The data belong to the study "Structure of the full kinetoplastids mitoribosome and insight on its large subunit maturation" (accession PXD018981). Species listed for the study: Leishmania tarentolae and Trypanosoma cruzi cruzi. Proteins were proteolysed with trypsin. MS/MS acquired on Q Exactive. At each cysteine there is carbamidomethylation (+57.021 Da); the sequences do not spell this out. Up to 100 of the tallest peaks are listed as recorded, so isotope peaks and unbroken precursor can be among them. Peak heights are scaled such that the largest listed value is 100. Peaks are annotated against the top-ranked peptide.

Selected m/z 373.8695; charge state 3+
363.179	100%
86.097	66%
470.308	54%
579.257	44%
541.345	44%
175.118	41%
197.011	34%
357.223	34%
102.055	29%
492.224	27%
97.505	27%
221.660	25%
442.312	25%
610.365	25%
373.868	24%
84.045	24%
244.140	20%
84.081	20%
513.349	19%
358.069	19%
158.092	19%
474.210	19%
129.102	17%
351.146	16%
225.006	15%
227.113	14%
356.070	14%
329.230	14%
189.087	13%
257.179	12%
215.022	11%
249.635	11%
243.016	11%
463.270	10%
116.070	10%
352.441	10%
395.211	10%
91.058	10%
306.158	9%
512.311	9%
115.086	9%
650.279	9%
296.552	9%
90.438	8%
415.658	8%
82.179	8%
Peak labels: 175.12 y1, 306.16 y2, 363.18 y3, 492.22 y4, 579.26 y5, 244.14 b2, 357.22 b3, 470.31 b4, 541.35 b5, 158.09 y1-NH3, 474.21 y4-H2O, 227.11 b2-NH3, 610.37 b6-H2O, 329.23 a3, 442.31 a4, 513.35 a5, 373.87 precursor(3+), 84.05 immonium E-H2O, 86.10 immonium L/I, 102.06 immonium E
Possible peptides:
  SRLLASEGMR - very high
Modifications: none
Elemental formula: C45H82N16O15S
Monoisotopic mass: 1118.5866 Da
Precursor mass error: +0.0 ppm
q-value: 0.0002
Precursor neutral mass: 1118.587 Da